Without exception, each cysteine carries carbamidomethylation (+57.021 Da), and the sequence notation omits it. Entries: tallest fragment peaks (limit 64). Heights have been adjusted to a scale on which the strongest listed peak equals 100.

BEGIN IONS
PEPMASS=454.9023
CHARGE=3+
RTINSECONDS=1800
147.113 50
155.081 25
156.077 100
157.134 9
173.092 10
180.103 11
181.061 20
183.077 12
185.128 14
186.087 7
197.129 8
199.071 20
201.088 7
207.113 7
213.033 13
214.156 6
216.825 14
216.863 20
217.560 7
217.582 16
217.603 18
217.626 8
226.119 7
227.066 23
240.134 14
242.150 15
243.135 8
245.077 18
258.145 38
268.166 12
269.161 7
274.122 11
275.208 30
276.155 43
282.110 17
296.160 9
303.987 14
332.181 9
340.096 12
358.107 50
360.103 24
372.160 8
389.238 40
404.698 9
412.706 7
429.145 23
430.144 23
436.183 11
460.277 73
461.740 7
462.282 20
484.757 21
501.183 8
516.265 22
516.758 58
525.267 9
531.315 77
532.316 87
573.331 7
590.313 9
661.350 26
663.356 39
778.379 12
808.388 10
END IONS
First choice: EAIQLM(+15.99)AEADKK (prob. 0.99)
Modifications: oxidation on M6
Chemical formula: C57H99N15O21S
Theoretical neutral mass: 1361.6861 Da
Bonds covered: 7 of 11
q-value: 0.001
From protein: Zgc:158643 (napbb, A1L245)
Location: 9-20
Protein's organism: Danio rerio
Measured neutral mass: 1361.685 Da
Order not shown by the fragments: E1-A2, Q4-L5, E8-D10
Interpreted peaks:
- 147.113: y1
- 275.208: y2
- 590.313: y5
- 661.350: y6
- 808.388: y7
- 404.698: y7 2+
- 525.267: y9 2+
- 201.088: b2
- 516.265: y9-H2O 2+
- 516.758: y9-NH3 2+
- 183.077: b2-H2O
- 296.160: b3-H2O
- 173.092: a2

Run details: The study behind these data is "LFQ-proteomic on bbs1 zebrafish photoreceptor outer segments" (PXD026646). The sample was taken from Danio rerio. Recorded for this sample: material: photoreceptor outer segments (retina); genotype: wild type sibling; time: adult, 5 months; extract: sucrose gradient enriched outer segments. Proteolytic enzyme: trypsin. Spectra were acquired by HCD fragmentation; the instrument was Q Exactive HF.